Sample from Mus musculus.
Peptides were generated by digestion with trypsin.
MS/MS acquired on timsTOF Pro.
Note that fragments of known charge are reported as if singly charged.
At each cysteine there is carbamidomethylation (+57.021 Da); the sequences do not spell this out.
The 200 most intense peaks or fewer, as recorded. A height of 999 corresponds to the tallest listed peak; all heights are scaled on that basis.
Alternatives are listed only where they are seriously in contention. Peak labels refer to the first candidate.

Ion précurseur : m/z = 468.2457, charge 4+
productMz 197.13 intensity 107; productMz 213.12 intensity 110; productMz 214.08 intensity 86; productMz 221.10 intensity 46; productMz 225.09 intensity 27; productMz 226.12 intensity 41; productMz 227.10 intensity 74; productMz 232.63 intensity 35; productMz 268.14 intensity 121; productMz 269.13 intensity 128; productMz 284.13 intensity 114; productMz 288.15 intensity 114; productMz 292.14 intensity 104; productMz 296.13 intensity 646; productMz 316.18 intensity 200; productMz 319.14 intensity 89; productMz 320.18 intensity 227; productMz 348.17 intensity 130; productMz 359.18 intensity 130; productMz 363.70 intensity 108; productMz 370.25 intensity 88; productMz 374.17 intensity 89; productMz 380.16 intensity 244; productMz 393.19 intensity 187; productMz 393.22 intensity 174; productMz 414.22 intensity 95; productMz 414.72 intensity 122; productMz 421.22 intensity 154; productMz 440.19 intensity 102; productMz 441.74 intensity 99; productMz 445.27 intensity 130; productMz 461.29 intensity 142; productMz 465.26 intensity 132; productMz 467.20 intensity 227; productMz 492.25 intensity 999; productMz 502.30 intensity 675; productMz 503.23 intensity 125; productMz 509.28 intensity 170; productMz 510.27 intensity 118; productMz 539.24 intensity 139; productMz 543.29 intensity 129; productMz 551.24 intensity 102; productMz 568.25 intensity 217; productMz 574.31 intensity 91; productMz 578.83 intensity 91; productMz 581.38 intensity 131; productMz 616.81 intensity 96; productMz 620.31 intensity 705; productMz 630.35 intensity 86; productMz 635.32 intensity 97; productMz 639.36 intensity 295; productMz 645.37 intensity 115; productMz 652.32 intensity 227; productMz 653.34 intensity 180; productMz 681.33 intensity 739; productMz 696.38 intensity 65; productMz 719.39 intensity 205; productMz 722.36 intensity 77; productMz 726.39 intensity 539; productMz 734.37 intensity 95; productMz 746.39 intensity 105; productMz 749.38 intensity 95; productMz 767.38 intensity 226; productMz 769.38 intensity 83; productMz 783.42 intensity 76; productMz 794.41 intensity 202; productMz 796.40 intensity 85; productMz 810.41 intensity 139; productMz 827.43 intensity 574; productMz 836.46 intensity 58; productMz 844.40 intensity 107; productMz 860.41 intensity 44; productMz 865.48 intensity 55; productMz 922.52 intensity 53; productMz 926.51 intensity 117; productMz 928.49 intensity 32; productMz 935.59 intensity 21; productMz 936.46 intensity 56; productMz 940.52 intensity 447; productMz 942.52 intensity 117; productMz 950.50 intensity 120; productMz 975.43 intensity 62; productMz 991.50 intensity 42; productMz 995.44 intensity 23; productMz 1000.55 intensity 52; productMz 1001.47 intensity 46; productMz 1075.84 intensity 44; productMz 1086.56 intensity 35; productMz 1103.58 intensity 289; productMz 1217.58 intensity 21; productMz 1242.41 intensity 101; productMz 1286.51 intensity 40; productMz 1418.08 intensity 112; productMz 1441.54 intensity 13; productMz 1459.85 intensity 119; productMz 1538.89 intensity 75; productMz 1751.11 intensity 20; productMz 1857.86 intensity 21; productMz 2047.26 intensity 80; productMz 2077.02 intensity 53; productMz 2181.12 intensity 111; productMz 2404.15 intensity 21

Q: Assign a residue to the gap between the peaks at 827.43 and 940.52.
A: A residue mass of 113.08, that of leucine or isoleucine (L/I), matches the observed gap of 113.09.

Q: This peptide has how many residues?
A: It has 17 residues.

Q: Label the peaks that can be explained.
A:
  445.27 y4
  502.30 y5 +G
  639.36 y6 +H
  320.18 y6 2+
  726.39 y7 +S
  363.70 y7 2+
  827.43 y8 +T
  414.22 y8 2+
  940.52 y9 +L
  1103.58 y10 +Y
  296.13 b3 +ASH
  393.19 b4 +P
  492.25 b5 +V
  620.31 b6 +Q
  767.38 b7 +F
  810.41 y8-NH3
  922.52 y9-H2O
  1086.56 y10-NH3
  543.29 y10-H2O 2+
  616.81 y11-H2O 2+
  749.38 b7-H2O
  268.14 a3
  380.16 internal HGGQ
  421.22 internal SHPV

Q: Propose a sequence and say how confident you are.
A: ASHPVQFYLTSHGGQLK [99%]

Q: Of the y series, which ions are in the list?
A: y4, y5, y6, y7, y8, y9 and y10.

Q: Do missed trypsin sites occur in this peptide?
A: Missed sites: 0.

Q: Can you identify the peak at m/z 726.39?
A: m/z 726.39 is identified as y7, representing the last 7 residues (SHGGQLK), charge 1+.

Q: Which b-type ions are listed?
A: b3, b4, b5, b6 and b7.